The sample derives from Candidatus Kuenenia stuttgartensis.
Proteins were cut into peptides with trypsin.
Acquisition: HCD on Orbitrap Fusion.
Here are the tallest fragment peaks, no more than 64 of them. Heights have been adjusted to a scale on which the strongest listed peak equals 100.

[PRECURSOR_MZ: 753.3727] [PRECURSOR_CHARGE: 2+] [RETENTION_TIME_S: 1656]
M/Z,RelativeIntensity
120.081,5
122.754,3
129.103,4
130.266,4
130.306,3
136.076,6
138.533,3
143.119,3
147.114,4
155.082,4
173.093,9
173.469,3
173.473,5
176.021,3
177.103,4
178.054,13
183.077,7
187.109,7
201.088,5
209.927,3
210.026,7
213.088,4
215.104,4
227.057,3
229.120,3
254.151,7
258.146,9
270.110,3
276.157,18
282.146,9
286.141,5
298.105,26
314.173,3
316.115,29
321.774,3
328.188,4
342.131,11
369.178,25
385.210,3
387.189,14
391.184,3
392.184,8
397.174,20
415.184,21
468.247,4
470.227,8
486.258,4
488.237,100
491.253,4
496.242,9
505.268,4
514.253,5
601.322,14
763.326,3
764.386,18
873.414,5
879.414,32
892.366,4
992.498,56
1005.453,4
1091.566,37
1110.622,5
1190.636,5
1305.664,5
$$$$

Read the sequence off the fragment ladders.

Precursor record: m/z 753.3727 | charge 2+ | neutral mass 1504.731 Da.

y ladder, read from the C-terminal end, beginning with water plus a proton (19.018):
y1 147.114: +128.096 = K
y2 276.157: +129.043 = E
y3 391.184: +115.027 = D
y4 488.237: +97.053 = P
y5 601.322: +113.085 = L/I
y6 764.386: +163.064 = Y
y7 879.414: +115.028 = D
y8 992.498: +113.084 = L/I
y9 1091.566: +99.068 = V
y10 1190.636: +99.070 = V
y11 1305.664: +115.028 = D
Last y ion to MH+: 200.07 = a gap that could be A + E

Start at 1.007 (a proton) and follow the b series from the N-terminus:
b2 201.088: +200.081 = a gap that could be A + E
b3 316.115: +115.027 = D
b4 415.184: +99.069 = V
b5 514.253: +99.069 = V

These steps get as far as [200.081 Da]DVVLDYLPDEK, leaving the gaps open. Any L could be I.

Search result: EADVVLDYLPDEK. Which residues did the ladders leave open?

Gap 200.081 -> EA (200.080)
The peptide's calculated mass is 1504.730 Da.

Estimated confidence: secure
Assignments:
147.11 → y1
276.16 → y2
391.18 → y3
488.24 → y4
601.32 → y5
764.39 → y6
879.41 → y7
992.50 → y8
1091.57 → y9
1190.64 → y10
1305.66 → y11
201.09 → b2
316.12 → b3
415.18 → b4
514.25 → b5
129.10 → y1-18
258.15 → y2-18
470.23 → y4-18
183.08 → b2-18
298.11 → b3-18
397.17 → b4-18
496.24 → b5-18
173.09 → a2
387.19 → a4
486.26 → a5
187.11 → int DV-28
213.09 → int PD
215.10 → int DV
229.12 → int LD
286.14 → int ADV
314.17 → int DVV
328.19 → int VLD
342.13 → int PDE
385.21 → int ADVV
392.18 → int LDY
491.25 → int VLDY
505.27 → int LDYL
136.08 → immonium Y